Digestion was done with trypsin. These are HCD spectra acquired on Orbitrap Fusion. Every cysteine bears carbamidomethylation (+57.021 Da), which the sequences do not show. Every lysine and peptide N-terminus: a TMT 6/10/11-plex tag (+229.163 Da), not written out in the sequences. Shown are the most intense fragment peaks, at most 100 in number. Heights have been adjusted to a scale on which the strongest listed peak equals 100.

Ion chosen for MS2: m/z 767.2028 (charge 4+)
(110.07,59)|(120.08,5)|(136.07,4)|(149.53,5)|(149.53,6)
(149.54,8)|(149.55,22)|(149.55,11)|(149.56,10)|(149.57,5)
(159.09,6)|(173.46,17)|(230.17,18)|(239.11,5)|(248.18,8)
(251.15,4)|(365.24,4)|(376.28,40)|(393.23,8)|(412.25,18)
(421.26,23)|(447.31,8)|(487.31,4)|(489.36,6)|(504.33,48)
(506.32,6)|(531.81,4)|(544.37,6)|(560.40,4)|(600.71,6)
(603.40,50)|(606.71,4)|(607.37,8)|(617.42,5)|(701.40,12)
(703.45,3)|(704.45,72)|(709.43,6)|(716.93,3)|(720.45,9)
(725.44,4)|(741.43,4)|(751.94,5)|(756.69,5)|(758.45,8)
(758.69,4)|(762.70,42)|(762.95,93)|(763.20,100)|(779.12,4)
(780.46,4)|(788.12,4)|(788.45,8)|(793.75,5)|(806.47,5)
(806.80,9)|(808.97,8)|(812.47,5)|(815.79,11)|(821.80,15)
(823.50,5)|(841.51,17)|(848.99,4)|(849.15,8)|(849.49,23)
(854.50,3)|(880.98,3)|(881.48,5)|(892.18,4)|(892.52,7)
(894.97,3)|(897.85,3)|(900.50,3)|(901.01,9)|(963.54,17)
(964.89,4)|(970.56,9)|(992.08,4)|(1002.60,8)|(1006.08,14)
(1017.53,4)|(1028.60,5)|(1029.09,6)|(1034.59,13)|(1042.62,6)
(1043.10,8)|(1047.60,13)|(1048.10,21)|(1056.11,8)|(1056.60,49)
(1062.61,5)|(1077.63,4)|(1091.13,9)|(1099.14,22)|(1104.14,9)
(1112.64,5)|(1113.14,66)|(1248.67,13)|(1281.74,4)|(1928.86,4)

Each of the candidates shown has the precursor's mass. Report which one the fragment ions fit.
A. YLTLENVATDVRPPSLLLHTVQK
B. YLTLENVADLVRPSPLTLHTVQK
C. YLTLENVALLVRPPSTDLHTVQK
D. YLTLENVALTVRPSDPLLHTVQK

Answer: B, YLTLENVADLVRPSPLTLHTVQK. Count of matched b and y ions: 19 for A, 24 for B, 19 for C and 19 for D.

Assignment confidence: confident
Fragment annotation: imm(H) at 110.07; imm(Y) at 136.07; cleaved tag at 230.17; internal-HT at 239.11; internal-LH at 251.15; a1 at 365.24; y1 at 376.28; b1 at 393.23; y5-H2O++ at 412.25; y5++ at 421.26; y2-NH3 at 487.31; y2 at 504.33; b2 at 506.32; y3 at 603.40; y14+++ at 606.71; b3 at 607.37; y4 at 704.45; y11-NH3++ at 716.93; b4 at 720.45; y11++ at 725.44; p-H2O++++ at 762.70; p-NH3++++ at 762.95; p-NH3++++ iso1 at 763.20; b19+++ at 788.12; b19+++ iso1 at 788.45; b12++ at 808.97; b20+++ at 821.80; y5-H2O at 823.50; y5 at 841.51; b5 at 849.49; b14++ at 901.01; b6 at 963.54; y16++ at 1002.60; b16++ at 1006.08; b17-H2O++ at 1047.60; b17-NH3++ at 1048.10; b17++ at 1056.60; b18-H2O++ at 1104.14; b18++ at 1113.14; b9 at 1248.67; b21++ at 1281.74